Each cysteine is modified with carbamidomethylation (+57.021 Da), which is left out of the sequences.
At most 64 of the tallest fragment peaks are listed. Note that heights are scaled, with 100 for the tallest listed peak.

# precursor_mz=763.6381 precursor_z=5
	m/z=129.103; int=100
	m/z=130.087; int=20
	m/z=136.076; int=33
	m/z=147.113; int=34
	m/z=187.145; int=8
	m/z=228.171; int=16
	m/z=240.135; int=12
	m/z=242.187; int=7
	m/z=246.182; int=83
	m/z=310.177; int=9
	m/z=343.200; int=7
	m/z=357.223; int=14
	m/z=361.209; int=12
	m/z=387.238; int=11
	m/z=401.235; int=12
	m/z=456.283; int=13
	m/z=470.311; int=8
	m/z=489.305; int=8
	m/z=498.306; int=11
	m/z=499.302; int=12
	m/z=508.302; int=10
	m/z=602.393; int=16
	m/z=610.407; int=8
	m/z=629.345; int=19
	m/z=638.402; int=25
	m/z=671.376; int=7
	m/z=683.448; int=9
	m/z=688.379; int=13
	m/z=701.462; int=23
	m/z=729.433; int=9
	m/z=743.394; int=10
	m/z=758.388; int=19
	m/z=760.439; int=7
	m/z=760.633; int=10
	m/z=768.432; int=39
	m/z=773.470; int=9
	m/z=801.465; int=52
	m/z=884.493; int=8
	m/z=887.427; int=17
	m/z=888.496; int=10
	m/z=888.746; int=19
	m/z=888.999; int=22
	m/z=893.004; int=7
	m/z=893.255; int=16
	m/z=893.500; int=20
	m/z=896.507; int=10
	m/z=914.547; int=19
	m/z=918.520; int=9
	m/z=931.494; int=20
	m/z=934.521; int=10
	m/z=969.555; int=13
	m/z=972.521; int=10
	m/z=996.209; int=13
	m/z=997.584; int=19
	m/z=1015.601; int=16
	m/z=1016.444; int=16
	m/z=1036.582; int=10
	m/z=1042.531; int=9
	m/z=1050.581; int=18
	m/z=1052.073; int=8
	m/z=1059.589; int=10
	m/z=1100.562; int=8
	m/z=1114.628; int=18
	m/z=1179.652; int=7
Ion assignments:
y1: 147.113
y2: 246.182
y3: 361.209
y4: 489.305
y5: 602.393
y6: 701.462
y13++: 729.433
y26+++: 1059.589
b3: 357.223
b4: 470.311
b6: 638.402
b7: 801.465
b7++: 401.235
b8: 914.547
b9: 1015.601
b9++: 508.302
b17++: 1050.581
b18++: 1114.628
y1-H2O: 129.103
y1-NH3: 130.087
y2-H2O: 228.171
y3-H2O: 343.200
y6-H2O: 683.448
b9-H2O: 997.584
b9-H2O++: 499.302
a6: 610.407
a7: 773.470
internal LK: 242.187
internal LTIQ: 456.283
imm(Y): 136.076
Leading candidate: ISRLPAYLTIQMVRFFYKEKESVNAKVLKDVK - high, 90%
Modified residues: none; Elemental formula: C177H289N45O46S; Precursor mass error: +4.2 ppm; Intensity explained: 59%; Bonds covered: 15 of 31; From protein: Ubiquitin carboxyl-terminal hydrolase 14 (USP14, P54578); Position in protein: 317-348; Species: Homo sapiens; Order not fixed by the main ion series: I1-R3, P5-A6, I10-Y17, K20-K26

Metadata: The sample was sourced from Homo sapiens. The digestion used trypsin. Fragmentation used: HCD.